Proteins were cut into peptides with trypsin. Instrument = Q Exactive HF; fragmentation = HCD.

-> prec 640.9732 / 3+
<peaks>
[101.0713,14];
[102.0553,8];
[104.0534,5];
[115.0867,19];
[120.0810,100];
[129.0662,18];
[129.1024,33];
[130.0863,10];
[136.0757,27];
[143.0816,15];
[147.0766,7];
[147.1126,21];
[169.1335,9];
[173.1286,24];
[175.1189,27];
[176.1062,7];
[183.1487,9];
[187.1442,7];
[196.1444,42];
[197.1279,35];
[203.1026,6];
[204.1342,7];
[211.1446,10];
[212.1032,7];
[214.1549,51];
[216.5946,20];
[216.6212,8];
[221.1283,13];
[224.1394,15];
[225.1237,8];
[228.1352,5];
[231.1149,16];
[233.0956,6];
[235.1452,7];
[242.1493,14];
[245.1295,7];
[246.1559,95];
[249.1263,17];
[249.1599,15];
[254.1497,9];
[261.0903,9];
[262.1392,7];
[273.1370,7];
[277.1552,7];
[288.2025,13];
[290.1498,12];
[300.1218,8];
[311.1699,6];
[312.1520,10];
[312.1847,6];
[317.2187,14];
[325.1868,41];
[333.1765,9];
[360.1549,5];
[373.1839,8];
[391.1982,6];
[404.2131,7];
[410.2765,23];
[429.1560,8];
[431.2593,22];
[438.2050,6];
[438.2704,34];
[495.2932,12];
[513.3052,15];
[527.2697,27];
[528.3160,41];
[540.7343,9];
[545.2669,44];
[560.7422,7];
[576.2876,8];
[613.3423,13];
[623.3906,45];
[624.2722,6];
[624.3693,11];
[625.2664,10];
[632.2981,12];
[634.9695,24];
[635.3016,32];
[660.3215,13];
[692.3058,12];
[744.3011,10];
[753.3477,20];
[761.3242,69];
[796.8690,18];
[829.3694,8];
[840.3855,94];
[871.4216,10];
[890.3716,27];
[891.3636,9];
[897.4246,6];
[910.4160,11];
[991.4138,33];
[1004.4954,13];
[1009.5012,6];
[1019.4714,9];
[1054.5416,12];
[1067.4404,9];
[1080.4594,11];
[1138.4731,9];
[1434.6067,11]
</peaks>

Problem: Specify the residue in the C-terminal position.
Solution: Arginine (R)

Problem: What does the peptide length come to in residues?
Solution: Length: 17 residues.

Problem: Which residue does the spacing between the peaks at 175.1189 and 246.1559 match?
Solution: Spacing 71.0370 -> alanine (A), residue mass 71.0371.

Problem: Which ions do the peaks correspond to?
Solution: 175.12 = y1 +R, 246.16 = y2 +A, 545.27 = y5 +PSD, 273.14 = y5 2+, 871.42 = y8 +PTQ, 660.32 = y11 2+ +YRE, 753.35 = y13 2+ +GE, 796.87 = y14 2+ +S, 840.39 = y15 2+ +S, 242.15 = b2 +QI, 224.14 = b2-H2O, 225.12 = b2-NH3, 311.17 = b3-H2O, 312.15 = b3-NH3, 829.37 = b15-H2O 2+, 101.07 = a1, 214.15 = a2, 634.97 = parent-H2O 3+, 635.30 = parent-NH3 3+, 102.06 = imm. E, 136.08 = imm. Y

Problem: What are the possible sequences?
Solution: {"QISSGEYREPTQPSDAR": 0.99}

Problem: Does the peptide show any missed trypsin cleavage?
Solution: Yes: after R8 (1 in all).

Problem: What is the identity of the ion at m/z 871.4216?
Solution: m/z 871.4216 corresponds to y8, i.e. the last 8 residues (PTQPSDAR), charge 1+.